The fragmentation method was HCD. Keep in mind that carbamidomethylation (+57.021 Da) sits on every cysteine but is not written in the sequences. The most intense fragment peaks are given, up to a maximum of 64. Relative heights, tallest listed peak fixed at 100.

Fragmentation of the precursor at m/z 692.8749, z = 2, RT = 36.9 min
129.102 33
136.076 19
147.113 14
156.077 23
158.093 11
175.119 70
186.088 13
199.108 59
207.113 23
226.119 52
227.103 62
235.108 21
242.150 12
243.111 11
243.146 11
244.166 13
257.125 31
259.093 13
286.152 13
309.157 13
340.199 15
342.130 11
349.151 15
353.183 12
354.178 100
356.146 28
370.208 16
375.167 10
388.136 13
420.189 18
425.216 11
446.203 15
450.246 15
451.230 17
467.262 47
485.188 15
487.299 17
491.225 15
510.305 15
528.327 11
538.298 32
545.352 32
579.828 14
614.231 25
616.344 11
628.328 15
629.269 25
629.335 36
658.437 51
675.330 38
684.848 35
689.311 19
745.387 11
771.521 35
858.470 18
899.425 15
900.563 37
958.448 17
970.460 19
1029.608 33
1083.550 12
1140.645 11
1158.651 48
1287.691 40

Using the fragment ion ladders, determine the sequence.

For precursor m/z 692.8749 and charge 2+: neutral mass 1383.735 Da.

y ladder (C-terminus first), start = water + proton (19.018):
y1 175.119: +156.101 = R
y ion 545.352: +370.233 = a gap (residues unknown)
y ion 658.437: +113.085 = L/I
y ion 771.521: +113.084 = L/I
y ion 900.563: +129.042 = E
y ion 1029.608: +129.045 = E
y ion 1158.651: +129.043 = E
y ion 1287.691: +129.040 = E
Mass difference, last y ion to MH+: 97.05 = P

For the b series, read from the N-terminus and start from a proton (1.007):
b2 227.103: +226.096 = a mass that would fit E + P
b3 356.146: +129.043 = E
b4 485.188: +129.042 = E
b5 614.231: +129.043 = E

These steps get as far as PEEEELL(370.233 Da)R, leaving the gaps open. Any L could be I.

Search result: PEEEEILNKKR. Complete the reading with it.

NKK weighs 370.233, for the gap of 370.233.
The peptide's calculated mass is 1383.736 Da.

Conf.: 99%
Assignments: {"y1-NH3": 158.093, "y1": 175.119, "a2": 199.108, "b2": 227.103, "b3": 356.146, "int EEE": 388.136, "b4": 485.188, "y4-NH3": 528.327, "y4": 545.352, "y9++": 579.828, "b5": 614.231, "y5": 658.437, "y6": 771.521, "y7": 900.563, "y8": 1029.608, "y9-H2O": 1140.645, "y9": 1158.651, "y10": 1287.691}